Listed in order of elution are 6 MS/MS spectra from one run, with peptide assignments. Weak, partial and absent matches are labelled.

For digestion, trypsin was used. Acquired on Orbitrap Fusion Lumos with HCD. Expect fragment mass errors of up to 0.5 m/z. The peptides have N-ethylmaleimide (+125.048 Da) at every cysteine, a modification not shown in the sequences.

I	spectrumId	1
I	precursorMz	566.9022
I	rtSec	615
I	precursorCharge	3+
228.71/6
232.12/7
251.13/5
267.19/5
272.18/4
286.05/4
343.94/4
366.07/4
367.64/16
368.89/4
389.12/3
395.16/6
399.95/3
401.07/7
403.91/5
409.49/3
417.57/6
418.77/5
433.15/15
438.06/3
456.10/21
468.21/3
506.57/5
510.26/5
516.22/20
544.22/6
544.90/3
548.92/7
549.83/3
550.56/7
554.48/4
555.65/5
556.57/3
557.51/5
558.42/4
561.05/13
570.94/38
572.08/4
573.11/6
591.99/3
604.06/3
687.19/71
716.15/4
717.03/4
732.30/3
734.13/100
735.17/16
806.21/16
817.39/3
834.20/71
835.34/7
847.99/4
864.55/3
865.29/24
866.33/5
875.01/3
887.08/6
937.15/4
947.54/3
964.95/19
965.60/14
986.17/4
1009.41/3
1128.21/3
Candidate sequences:
1. RDEN(+0.98)GNFMYDSHGR, confident, 98%
Formula: C69H99N23O26S | Matched intensity: 70% | Observed mass: 1697.685 Da
Fragment ions:
- 734.13: y6
- 834.20: b7
- 687.19: b6
- 570.94: y5
- 865.29: y7
- 456.10: y4
- 516.22: b4
- 735.17: y6+i
- 806.21: a7
- 367.64: y6²⁺
- 433.15: y7²⁺
- 561.05: precursor-H2O³⁺
- 401.07: b3
- 835.34: b7+i
- 232.12: y2
- 417.57: b7²⁺
- 573.11: b5
- 866.33: y7+i
- 506.57: y8²⁺
- 272.18: b2
- 572.08: y5+i
- 1128.21: b9

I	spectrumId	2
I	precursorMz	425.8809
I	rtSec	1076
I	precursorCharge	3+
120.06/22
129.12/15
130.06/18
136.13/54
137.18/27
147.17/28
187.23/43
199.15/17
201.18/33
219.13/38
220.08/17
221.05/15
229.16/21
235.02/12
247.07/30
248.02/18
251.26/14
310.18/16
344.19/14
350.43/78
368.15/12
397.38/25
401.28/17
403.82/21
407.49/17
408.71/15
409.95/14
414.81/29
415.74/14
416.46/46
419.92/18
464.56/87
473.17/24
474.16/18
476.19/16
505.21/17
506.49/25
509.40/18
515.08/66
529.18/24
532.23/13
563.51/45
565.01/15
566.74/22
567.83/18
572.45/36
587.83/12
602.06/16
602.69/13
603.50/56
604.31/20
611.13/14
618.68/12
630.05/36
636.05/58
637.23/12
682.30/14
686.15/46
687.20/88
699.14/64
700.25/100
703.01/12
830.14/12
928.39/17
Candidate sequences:
1. MDTPMPEAVRK at M+1, confident, 99%
Formula: C53H91N15O17S2 | Matched intensity: 28% | Observed mass: 1274.621 Da (M+1 peak)
Fragment ions:
- 464.56: y8²⁺
- 350.43: y6²⁺
- 515.08: y9²⁺
- 699.14: y6
- 219.13: a2
- 572.45: y10²⁺
- 247.07: b2
- 147.17: y1
- 473.17: y4
- 130.06: y1-NH3
- 565.01: b10²⁺
- 129.12: y1-H2O

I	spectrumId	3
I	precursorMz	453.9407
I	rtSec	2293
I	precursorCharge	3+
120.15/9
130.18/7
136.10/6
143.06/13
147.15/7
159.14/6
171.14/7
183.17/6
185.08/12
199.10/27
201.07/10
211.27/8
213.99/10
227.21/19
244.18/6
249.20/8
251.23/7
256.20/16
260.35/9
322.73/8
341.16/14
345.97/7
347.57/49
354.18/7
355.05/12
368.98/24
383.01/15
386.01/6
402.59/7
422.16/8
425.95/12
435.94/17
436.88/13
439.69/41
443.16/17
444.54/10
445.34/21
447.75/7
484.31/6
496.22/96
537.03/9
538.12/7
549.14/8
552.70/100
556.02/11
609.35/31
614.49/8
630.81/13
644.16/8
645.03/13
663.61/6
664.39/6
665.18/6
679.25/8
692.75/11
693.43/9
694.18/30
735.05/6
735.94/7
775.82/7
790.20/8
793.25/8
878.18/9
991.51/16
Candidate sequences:
1. AIALGVPEVKAYK at M+1, tentative, 40%
Observed mass: 1358.800 Da (M+1 peak)
Fragment ions:
- 552.70: y10²⁺
- 496.22: y9²⁺
- 368.98: b4 or y6²⁺
- 256.20: b3
- 341.16: a4
- 185.08: b2
- 425.95: b9²⁺ or b5
- 644.16: y12²⁺
- 447.75: precursor-H2O³⁺
- 147.15: y1
- 136.10: immonium Y

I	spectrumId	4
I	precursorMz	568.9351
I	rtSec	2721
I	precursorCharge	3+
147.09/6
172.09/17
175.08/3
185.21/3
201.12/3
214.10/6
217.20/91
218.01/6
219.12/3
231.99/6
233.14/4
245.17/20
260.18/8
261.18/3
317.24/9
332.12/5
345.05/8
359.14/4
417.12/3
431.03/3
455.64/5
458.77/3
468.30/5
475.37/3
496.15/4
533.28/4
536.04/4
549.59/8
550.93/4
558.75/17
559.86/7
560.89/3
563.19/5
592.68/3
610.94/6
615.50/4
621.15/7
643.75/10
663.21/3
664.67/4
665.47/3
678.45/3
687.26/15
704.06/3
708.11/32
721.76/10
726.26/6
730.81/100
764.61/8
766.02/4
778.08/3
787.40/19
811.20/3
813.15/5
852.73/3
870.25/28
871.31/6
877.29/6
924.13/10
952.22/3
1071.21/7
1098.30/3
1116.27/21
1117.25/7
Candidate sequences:
1. M(+15.99)ISSGICGSDDHVLK at M+2, confident, 99%
Formula: C70H115N19O26S2 | Matched intensity: 11% | Observed mass: 1703.783 Da (M+2 peak)
Fragment ions:
- 870.25: y8
- 721.76: y13²⁺
- 260.18: y2
- 147.09: y1
- 871.31: y8+i
- 726.26: y6
- 359.14: y3
- 678.45: y12²⁺

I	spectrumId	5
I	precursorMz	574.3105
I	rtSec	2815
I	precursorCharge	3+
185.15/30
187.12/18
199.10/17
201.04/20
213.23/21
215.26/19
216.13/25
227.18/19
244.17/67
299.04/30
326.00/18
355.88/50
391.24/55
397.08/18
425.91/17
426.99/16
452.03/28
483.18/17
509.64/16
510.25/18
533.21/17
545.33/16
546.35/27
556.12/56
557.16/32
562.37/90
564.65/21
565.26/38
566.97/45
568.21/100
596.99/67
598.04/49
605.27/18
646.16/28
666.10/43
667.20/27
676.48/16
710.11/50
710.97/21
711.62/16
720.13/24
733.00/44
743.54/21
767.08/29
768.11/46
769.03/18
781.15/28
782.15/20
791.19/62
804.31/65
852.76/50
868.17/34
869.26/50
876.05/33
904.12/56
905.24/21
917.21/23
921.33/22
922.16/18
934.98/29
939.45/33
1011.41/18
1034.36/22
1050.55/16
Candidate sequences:
1. RVNINIAATTVDNYR at M+1, confident, 99%
Formula: C73H122N24O24 | Matched intensity: 30% | Observed mass: 1719.910 Da (M+1 peak)
Fragment ions:
- 562.37: y10²⁺
- 596.99: b5
- 391.24: b7²⁺
- 710.11: b6
- 566.97: y4
- 733.00: y13²⁺
- 666.10: y5
- 868.17: y7
- 939.45: y8
- 299.04: b5²⁺
- 767.08: y6
- 781.15: b7
- 452.03: y3
- 710.97: b6+i
- 483.18: b4

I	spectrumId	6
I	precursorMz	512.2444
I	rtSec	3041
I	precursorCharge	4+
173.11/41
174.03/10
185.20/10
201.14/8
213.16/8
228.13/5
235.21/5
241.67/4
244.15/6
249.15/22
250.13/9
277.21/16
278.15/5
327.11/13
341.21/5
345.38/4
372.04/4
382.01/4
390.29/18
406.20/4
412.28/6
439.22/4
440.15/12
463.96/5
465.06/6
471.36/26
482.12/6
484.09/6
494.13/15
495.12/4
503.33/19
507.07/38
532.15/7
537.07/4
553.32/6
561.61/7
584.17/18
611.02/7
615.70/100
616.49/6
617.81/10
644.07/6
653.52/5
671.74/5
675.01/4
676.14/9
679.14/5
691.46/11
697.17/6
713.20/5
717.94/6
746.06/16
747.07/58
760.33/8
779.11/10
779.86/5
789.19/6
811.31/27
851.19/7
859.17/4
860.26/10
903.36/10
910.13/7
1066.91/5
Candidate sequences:
1. SLYYHFYEYPAEHAVR at M+1, confident, 99%
Formula: C98H129N23O26 | Matched intensity: 39% | Observed mass: 2044.948 Da (M+1 peak)
Fragment ions:
- 615.70: y14³⁺
- 173.11: a2
- 507.07: y12³⁺
- 811.31: b6
- 390.29: y7²⁺
- 327.11: y3-H2O
- 691.46: y11²⁺
- 617.81: y10²⁺
- 760.33: y12²⁺
- 201.14: b2
- 717.94: b11²⁺
- 241.67: y4²⁺
- 345.38: y3